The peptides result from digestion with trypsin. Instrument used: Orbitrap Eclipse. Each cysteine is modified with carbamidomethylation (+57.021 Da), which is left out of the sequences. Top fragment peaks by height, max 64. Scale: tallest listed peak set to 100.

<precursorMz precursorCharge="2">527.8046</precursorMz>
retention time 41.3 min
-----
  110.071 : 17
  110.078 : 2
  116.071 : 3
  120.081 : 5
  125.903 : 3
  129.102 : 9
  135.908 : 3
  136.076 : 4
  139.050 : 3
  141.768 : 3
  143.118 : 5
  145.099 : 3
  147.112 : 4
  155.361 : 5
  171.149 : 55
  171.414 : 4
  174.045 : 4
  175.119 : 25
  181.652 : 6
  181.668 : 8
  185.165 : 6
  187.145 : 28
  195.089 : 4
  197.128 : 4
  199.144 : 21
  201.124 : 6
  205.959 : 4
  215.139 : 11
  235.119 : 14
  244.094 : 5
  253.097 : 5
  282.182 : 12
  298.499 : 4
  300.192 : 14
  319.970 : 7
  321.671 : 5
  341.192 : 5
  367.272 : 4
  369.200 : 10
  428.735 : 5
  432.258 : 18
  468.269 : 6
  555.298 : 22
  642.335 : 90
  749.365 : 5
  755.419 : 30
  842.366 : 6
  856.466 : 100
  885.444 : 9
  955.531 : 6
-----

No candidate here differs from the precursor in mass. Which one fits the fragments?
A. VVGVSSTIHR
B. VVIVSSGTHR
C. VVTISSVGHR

Option C. b and y ions matched to peaks: 5 for A, 5 for B and 12 for C.

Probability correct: 99%
Interpreted peaks: 175.119 [y(1)+]; 369.200 [y(3)+]; 468.269 [y(4)+]; 555.298 [y(5)+]; 642.335 [y(6)+]; 321.671 [y(6)++]; 755.419 [y(7)+]; 856.466 [y(8)+]; 428.735 [y(8)++]; 955.531 [y(9)+]; 199.144 [b(2)+]; 300.192 [b(3)+]; 282.182 [b(3)-H2O+]; 171.149 [a(2)+]; 187.145 [internal-TI-CO]; 195.089 [internal-GH]; 197.128 [internal-TI-H2O]; 201.124 [internal-VT]; 215.139 [internal-TI]; 110.071 [immonium H]